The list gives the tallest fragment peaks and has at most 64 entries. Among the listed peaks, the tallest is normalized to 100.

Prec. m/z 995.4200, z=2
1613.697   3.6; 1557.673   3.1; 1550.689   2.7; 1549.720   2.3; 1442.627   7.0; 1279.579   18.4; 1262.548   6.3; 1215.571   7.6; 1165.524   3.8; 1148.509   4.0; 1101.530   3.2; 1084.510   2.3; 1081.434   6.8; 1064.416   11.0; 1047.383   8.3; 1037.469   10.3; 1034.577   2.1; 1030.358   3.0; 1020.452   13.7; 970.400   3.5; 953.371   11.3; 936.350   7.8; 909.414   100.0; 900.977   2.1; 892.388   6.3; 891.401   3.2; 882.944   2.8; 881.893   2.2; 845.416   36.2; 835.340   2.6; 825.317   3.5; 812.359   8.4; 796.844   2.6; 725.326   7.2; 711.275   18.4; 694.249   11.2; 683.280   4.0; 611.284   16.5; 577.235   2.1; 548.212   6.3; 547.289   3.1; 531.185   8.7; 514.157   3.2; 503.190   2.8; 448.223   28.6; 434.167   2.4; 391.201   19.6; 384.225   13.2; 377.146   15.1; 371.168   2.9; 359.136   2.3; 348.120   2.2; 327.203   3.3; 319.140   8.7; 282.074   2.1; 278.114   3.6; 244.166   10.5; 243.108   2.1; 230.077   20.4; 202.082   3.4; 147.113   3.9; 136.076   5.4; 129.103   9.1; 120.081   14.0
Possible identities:
* NDFGNYNQQPSNYGPM(+15.99)K (almost certain)
Modified residues: oxidation on M16 | Molecular formula: C85H120N24O30S | Error: -3.4 ppm | Intensity explained: 89% | Bond coverage: 14 of 16 | Source protein: Heterogeneous nuclear ribonucleoproteins A2/B1 (HNRNPA2B1, P22626) | Location: 301-317 | Taxon: Homo sapiens | Measured neutral mass: 1988.825 Da | Residues whose order the peaks leave open: N1-D2, P15-M16
Fragment ions:
1613.697   3.6 y14; 1557.673   3.1 ?; 1550.689   2.7 ?; 1549.720   2.3 ?; 1442.627   7.0 y12; 1279.579   18.4 y11; 1262.548   6.3 y11-NH3; 1215.571   7.6 y11-CH4SO; 1165.524   3.8 y10; 1148.509   4.0 y10-NH3; 1101.530   3.2 y10-CH4SO; 1084.510   2.3 ?; 1081.434   6.8 b9; 1064.416   11.0 b9-NH3; 1047.383   8.3 ?; 1037.469   10.3 y9; 1034.577   2.1 ?; 1030.358   3.0 ?; 1020.452   13.7 y9-NH3; 970.400   3.5 ?; 953.371   11.3 b8; 936.350   7.8 b8-NH3; 909.414   100.0 y8; 900.977   2.1 ?; 892.388   6.3 y8-NH3; 891.401   3.2 y8-H2O; 882.944   2.8 ?; 881.893   2.2 ?; 845.416   36.2 y8-CH4SO; 835.340   2.6 ?; 825.317   3.5 b7; 812.359   8.4 y7; 796.844   2.6 ?; 725.326   7.2 y6; 711.275   18.4 b6; 694.249   11.2 b6-NH3; 683.280   4.0 a6; 611.284   16.5 y5; 577.235   2.1 ?; 548.212   6.3 b5; 547.289   3.1 y5-CH4SO; 531.185   8.7 b5-NH3; 514.157   3.2 ?; 503.190   2.8 ?; 448.223   28.6 y4; 434.167   2.4 b4; 391.201   19.6 y3; 384.225   13.2 y4-CH4SO; 377.146   15.1 b3; 371.168   2.9 int. NQQ; 359.136   2.3 b3-H2O; 348.120   2.2 ?; 327.203   3.3 y3-CH4SO; 319.140   8.7 int. FGN; 282.074   2.1 ?; 278.114   3.6 int. NY; 244.166   10.5 ?; 243.108   2.1 int. NQ; 230.077   20.4 b2; 202.082   3.4 a2; 147.113   3.9 y1; 136.076   5.4 immonium Y; 129.103   9.1 y1-H2O; 120.081   14.0 immonium F

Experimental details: Sample species: Homo sapiens. The sample: strain: K562; material: nuclear fraction; extract: total protein; method: nanoLC-MS/MS Q Exactive Plus, data-dependent. Fragmentation used: HCD.